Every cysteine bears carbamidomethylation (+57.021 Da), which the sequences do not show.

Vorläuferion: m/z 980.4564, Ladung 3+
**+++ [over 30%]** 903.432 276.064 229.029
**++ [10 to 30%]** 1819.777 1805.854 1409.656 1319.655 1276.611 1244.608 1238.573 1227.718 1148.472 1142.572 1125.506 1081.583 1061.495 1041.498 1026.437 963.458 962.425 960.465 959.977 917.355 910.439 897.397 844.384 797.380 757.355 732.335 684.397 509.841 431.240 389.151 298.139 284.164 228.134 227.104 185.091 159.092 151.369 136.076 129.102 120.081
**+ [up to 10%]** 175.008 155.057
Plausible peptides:
* ICDPGLTSFEPEALGNLVEGM[Oxidation]DFHKF [fairly confident, 90%]
Elemental formula: C131H195N31O42S2
Error: -1.5 ppm
Intensity explained: 27%
Cleavages seen: 11 of 25
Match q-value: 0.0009
Protein match: Calcium/calmodulin-dependent protein kinase type II subunit gamma (CAMK2G, Q13555)
Observed mass: 2938.347 Da
Peptide ends: one end was not made by the enzyme
Order not shown by the fragments: I1-D3, P4-T7, F9-E10, P11-E12, A13-L14, G15-N16, G20-F23, H24-F26
Peaks accounted for:
120.081 → Imm-F
298.139 → int PEA
389.151 → b3
431.240 → y3
757.355 → b7
797.380 → y14++
844.384 → b8
897.397 → y7
910.439 → y16++
1026.437 → y8
1125.506 → y9
1238.573 → y10
1409.656 → y12

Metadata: The sample was prepared from Homo sapiens. Sample details: material: frontal cortex; clinical group: Alzheimer's disease. The protease used was trypsin. The mass spectrometer used was Orbitrap Eclipse, with HCD as the fragmentation method.